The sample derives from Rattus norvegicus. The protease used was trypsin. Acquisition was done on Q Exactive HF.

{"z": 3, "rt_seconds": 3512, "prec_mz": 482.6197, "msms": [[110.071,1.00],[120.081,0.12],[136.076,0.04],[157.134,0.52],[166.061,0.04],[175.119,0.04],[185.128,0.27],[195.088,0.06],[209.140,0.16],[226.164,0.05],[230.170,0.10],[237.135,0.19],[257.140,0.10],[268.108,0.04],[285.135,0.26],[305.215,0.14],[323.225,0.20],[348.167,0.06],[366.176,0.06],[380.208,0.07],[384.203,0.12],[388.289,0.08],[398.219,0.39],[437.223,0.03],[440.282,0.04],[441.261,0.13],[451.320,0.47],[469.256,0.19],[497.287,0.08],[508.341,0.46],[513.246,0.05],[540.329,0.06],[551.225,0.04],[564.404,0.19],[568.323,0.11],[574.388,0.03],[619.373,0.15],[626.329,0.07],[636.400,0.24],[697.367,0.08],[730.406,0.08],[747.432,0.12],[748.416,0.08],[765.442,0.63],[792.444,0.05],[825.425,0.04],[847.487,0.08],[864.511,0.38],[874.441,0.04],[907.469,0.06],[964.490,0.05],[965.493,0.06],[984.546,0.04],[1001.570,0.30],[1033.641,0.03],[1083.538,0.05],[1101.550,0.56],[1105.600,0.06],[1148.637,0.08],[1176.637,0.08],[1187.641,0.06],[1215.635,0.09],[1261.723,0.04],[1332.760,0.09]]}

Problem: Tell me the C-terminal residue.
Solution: Lysine, written K.

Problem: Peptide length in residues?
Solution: It contains 10 residues.

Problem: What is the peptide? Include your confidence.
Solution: LALFHVEQGK(+304.21)
How sure: 99%

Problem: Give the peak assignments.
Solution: 451.320 [y1+ +K(+304.21)] | 226.164 [y1++] | 508.341 [y2+ +G] | 636.400 [y3+ +Q] | 765.442 [y4+ +E] | 864.511 [y5+ +V] | 1001.570 [y6+ +H] | 1148.637 [y7+ +F] | 1261.723 [y8+ +L] | 1332.760 [y9+ +A] | 185.128 [b2+ +LA] | 619.373 [y3-NH3+] | 747.432 [y4-H2O+] | 748.416 [y4-NH3+] | 847.487 [y5-NH3+] | 984.546 [y6-NH3+] | 792.444 [b7-H2O+] | 157.134 [a2+] | 209.140 [int. HV-CO] | 237.135 [int. HV] | 257.140 [int. FH-CO] | 285.135 [int. FH] | 348.167 [int. HVE-H2O] | 366.176 [int. HVE] | 384.203 [int. FHV] | 398.219 [int. LFH] | 469.256 [int. ALFH] | 497.287 [int. LFHV] | 513.246 [int. FHVE] | 110.071 [imm. H] | 120.081 [imm. F] | 305.215 [tag ion]

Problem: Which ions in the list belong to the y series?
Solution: y1, y2, y3, y4, y5, y6, y7, y8 and y9.

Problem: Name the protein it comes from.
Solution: Isoaspartyl peptidase/L-asparaginase (Asrgl1, Q8VI04), residues 256 to 265.

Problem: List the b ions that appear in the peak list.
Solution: b2.